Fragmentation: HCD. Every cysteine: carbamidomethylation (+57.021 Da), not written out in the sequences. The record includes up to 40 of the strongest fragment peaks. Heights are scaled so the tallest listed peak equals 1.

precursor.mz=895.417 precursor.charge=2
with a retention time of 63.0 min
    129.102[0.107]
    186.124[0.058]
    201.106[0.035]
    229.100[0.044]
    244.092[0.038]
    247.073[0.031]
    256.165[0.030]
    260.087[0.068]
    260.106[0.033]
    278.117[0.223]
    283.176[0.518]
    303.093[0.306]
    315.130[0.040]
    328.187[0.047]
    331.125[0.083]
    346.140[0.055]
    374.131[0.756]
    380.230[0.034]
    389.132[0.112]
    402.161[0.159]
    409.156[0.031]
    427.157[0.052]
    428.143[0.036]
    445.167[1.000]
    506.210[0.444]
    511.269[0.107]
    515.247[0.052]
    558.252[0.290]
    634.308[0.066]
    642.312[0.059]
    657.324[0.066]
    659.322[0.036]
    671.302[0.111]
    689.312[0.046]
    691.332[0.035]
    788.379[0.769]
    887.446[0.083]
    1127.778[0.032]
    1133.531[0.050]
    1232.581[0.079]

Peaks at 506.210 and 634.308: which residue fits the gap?
The match is lysine (K): gap 128.098, residue mass 128.095.

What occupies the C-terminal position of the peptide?
Residue: valine (V).

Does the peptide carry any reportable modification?
Reportable modification: yes; carbamylation on the N-terminus.

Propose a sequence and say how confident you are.
[Carbamyl]-SGDAAIVDMVPGKPMCV (high, 99%)

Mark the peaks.
278.117 y2; 409.156 y3; 506.210 y4; 634.308 y5; 691.332 y6; 788.379 y7; 887.446 y8; 1232.581 y11; 303.093 b3; 374.131 b4; 445.167 b5; 558.252 b6; 657.324 b7; 260.106 y2-H2O; 427.157 b5-H2O; 186.124 int GK; 201.106 int PM-CO; 229.100 int PM; 244.092 int GDA; 247.073 int DM; 256.165 int AAI; 283.176 int PGK; 315.130 int GDAA; 328.187 int IVD; 346.140 int VDM; 380.230 int PGKP; 389.132 int PMC; 511.269 int PGKPM; 671.302 int PGKPMC

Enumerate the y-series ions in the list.
y2, y3, y4, y5, y6, y7, y8 and y11.

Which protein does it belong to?
Elongation factor 1-alpha 1 (EEF1A1, P68104), residues 396 to 412; number of other genes with the same peptide: 1.